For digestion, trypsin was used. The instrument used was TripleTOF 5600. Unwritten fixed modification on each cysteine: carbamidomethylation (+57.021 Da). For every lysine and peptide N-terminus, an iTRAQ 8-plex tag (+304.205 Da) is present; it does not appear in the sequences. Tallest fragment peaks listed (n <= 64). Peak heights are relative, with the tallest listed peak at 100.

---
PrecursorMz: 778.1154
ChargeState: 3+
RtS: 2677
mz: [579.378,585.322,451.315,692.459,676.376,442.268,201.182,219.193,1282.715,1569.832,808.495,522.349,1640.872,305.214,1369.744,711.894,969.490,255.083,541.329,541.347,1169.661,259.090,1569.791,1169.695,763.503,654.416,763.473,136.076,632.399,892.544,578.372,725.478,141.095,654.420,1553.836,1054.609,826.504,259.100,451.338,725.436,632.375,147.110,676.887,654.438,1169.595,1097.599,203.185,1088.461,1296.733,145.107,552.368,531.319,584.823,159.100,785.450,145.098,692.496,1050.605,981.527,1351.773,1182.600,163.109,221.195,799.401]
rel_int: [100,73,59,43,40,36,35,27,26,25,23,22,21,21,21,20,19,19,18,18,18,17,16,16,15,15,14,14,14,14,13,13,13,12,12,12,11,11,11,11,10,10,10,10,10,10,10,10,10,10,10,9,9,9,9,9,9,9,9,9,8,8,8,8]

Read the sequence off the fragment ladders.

Precursor m/z 778.1154 at 3+ works out to 2331.324 Da neutral mass.

In the y series, reading runs from the C-terminus and begins at water plus a proton (19.018):
y1 451.315: +432.297 = K(+304.21)
y2 522.349: +71.034 = A
y3 579.378: +57.029 = G
y4 692.459: +113.081 = L/I
y5 763.503: +71.044 = A
y6 892.544: +129.041 = E
y8 1050.605: +158.061 = a gap, perhaps A + S, or G + T
The gap from the last y ion to the whole peptide (MH+) is 1281.73, which corresponds to an unread stretch

We read the b series from the N-terminus, starting from a proton (1.007):
b1 442.268: +441.261 = H with the terminal +304.21
b2 541.347: +99.079 = V
b3 654.420: +113.073 = L/I
b5 826.504: +172.084 = a gap, perhaps A + T
b7 1054.609: +228.105 = a gap, perhaps D + L/I, or E + V, or M + P, or N + N
b9 1282.715: +228.106 = a gap, perhaps D + L/I, or E + V, or M + P
b10 1369.744: +87.029 = S
b12 1569.832: +200.088 = a gap, perhaps A + E
b13 1640.872: +71.040 = A

Between the cleavages of b 1369.744 and y 892.544, by the precursor mass: 71.05 = A

Putting the steps together: HVL[172.084][228.105][228.106]SAEALGAK. This is not a full sequence. Read L as L or I.

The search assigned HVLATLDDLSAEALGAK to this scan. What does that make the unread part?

AT weighs 172.085, for the gap of 172.084.
LD weighs 228.111, for the gap of 228.105.
DL weighs 228.111, for the gap of 228.106.
The peptide's calculated mass is 2331.326 Da.

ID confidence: 0.99
What each peak is: 305.21 tag ion | 442.27 b1 | 451.32 y1 | 522.35 y2 | 541.35 b2 | 579.38 y3 | 585.32 b8++ | 654.42 b3 | 676.38 b10-H2O++ | 692.46 y4 | 711.89 b11-H2O++ | 763.50 y5 | 808.50 b5-H2O | 826.50 b5 | 892.54 y6 | 1050.61 y8 | 1054.61 b7 | 1169.66 b8 | 1282.72 b9 | 1351.77 b10-H2O | 1369.74 b10 | 1569.83 b12 | 1640.87 b13